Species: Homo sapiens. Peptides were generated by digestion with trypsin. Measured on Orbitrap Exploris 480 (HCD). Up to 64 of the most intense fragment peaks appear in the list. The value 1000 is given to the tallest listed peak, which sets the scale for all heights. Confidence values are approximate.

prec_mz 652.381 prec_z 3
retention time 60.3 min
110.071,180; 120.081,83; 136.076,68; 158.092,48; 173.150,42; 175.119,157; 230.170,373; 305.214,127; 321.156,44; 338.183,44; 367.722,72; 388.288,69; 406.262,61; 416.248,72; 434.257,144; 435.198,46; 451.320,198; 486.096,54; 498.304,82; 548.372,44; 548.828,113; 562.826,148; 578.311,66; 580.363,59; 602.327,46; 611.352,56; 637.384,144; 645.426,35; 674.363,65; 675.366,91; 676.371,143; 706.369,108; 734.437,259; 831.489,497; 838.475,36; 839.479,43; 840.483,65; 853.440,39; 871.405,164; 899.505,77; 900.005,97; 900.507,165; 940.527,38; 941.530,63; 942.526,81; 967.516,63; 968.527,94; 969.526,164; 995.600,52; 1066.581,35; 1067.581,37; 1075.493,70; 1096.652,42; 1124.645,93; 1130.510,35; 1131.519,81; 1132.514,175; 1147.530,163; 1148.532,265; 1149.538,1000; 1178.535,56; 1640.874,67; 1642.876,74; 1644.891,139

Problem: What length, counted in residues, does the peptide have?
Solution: It contains 9 residues.

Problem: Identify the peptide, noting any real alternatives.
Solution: [TMTpro]-EK[TMTpro]EEPPGEK[TMTpro] [firm, 99%]

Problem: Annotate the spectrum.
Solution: 831.489 y5; 734.437 y4; 451.320 y1; 562.826 b4^2; 637.384 y3; 434.257 b1; 305.214 cleaved tag; 1124.645 b4; 498.304 b3^2; 942.526 y6-H2O; 416.248 y5^2; 367.722 y4^2; 406.262 a1; 580.363 y2; 611.352 b5^2; 995.600 b3; 1096.652 a4
Apparently also in the isolation window: [TMTpro]-EGSQFNYR, 2+, precursor 652.83. Ions: 175.119 y1; 338.183 y2; 578.311 b3; 706.369 b4; 853.440 b5; 871.405 y7